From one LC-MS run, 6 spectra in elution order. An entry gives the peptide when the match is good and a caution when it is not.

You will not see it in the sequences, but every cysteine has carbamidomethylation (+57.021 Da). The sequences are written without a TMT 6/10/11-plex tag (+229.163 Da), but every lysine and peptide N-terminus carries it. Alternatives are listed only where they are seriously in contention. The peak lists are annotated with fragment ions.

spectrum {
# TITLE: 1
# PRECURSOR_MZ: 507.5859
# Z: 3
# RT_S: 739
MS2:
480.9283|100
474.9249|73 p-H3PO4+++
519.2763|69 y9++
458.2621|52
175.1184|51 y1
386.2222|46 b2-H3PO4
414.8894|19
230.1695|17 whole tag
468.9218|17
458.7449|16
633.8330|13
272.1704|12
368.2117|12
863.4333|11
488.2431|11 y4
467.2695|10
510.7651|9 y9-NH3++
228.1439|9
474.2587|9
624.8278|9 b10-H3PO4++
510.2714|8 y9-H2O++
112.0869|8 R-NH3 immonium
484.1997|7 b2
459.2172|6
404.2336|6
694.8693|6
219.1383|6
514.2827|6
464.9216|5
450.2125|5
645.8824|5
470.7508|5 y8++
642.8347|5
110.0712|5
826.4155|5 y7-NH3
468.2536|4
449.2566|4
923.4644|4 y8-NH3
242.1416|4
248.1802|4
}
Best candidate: SS(ph)PPAQRPTDR
Confidence in the match: 75%
Next best: S(ph)SPPAQRPTDR (confidence 15%)
These differ only in where the modification sits.
Protein match: Tumor necrosis factor receptor superfamily, member a precursor (tnfrsfa, A0A8M1P718)

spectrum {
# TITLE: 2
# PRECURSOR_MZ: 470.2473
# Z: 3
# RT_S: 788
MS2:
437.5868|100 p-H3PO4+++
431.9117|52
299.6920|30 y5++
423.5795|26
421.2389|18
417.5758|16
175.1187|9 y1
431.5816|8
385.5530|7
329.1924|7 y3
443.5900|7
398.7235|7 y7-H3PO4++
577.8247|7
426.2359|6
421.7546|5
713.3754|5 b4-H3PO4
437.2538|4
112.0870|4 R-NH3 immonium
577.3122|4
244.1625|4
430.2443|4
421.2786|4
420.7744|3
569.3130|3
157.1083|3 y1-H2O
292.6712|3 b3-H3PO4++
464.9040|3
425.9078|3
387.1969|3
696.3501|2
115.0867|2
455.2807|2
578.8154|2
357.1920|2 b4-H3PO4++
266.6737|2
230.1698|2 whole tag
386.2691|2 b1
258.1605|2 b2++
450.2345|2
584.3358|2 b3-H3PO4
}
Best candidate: RES(ph)EIRPGR
Confidence in the match: 99%
Next best: none in contention
Monoisotopic mass: 1407.7187 Da | Intensity explained: 47% | Protein match: F-actin monooxygenase (mical2a, A0A8M9PQ90)

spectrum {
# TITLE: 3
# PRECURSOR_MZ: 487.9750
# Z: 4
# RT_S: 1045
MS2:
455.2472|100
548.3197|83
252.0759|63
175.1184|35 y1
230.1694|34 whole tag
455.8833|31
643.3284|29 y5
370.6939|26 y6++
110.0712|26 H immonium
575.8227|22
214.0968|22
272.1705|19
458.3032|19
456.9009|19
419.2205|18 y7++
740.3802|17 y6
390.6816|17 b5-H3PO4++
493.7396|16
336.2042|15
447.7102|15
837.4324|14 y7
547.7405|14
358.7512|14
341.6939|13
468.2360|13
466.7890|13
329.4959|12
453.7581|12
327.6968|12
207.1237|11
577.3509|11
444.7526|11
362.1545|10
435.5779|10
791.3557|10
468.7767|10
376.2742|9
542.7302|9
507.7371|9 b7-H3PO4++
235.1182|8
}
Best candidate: RS(ph)SAS(ph)PHPPPFSHR
Confidence in the match: 50%
Next best: RSS(ph)AS(ph)PHPPPFSHR (confidence 35%); RS(ph)S(ph)ASPHPPPFSHR (confidence 5%)
These differ only in where the modification sits.

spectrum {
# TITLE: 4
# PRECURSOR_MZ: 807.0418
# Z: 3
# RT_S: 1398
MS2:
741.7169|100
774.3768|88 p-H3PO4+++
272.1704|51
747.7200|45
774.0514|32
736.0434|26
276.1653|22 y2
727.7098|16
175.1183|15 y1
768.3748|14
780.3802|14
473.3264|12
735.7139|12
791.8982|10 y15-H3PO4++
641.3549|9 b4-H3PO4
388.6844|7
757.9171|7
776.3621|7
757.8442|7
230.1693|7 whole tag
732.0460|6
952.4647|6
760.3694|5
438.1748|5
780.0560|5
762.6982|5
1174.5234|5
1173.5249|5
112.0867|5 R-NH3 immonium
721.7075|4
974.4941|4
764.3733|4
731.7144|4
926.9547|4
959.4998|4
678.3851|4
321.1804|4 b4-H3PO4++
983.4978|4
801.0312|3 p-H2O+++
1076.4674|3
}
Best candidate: GERS(ph)PYGPS(ph)PLGRPSSETR
Confidence in the match: 25%
Next best: GERS(ph)PYGPSPLGRPS(ph)SETR (confidence 15%); GERS(ph)PYGPSPLGRPSS(ph)ETR (confidence 15%)
These differ only in where the modification sits.

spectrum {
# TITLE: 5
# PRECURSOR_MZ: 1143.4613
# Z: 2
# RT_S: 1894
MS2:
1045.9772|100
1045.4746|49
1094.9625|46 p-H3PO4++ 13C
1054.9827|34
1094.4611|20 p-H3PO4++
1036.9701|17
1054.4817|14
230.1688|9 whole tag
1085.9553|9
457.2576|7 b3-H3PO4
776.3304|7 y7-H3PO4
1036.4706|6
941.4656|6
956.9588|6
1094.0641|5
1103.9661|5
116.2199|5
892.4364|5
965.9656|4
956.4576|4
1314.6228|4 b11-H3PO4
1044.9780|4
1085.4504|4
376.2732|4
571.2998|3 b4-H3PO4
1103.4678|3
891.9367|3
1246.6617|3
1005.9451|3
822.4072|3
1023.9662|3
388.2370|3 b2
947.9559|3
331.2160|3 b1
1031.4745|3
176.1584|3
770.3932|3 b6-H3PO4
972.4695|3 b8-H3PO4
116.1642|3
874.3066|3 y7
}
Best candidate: TGS(ph)NAQAMLNDTARAS(ph)EC
Confidence in the match: 75%
Next best: TGS(ph)NAQAMLNDT(ph)ARASEC (confidence 15%)
These differ only in where the modification sits.
Protein match: Phospholemman isoform X1 (fxyd3, A0AC58HGF2)

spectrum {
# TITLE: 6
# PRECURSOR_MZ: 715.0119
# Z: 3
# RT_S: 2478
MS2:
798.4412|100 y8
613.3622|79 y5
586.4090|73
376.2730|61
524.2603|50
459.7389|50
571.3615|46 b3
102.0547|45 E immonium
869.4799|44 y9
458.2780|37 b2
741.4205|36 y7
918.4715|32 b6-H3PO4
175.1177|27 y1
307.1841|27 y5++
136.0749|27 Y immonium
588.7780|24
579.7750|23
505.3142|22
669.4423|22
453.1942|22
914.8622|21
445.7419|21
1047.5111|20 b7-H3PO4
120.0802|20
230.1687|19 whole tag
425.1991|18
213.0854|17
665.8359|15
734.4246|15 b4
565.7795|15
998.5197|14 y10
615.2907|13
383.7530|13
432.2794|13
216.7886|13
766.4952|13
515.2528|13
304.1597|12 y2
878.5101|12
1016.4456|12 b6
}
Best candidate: VELYS(ph)DEEAGGAPLVER
Confidence in the match: 99%
Next best: none in contention
Monoisotopic mass: 2142.0085 Da | Intensity explained: 51% | Protein match: IKAROS family zinc finger 4 (ikzf4, A0A8M3AMX3)

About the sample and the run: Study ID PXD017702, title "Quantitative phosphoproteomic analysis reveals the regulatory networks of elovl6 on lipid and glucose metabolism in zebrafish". Material from Danio rerio was analysed. The study asks how loss of the fatty acid elongase elovl6 rewires lipid and glucose metabolism in zebrafish liver. Livers of wild-type and elovl6 knockout fish (three fish pooled per sample, three samples per genotype) were analysed by transcriptomics, TMT proteomics and TMT phosphoproteomics. These runs are high-pH fractions of one TMT-labelled, phosphopeptide-enriched pool holding both genotypes. Conditions of this sample: material: liver; extract: IMAC phosphopeptide enrichment; tmt mix: wild type and elovl6 knockout livers. Digest: trypsin. The measurements used Q Exactive Plus as the mass spectrometer and HCD for fragmentation.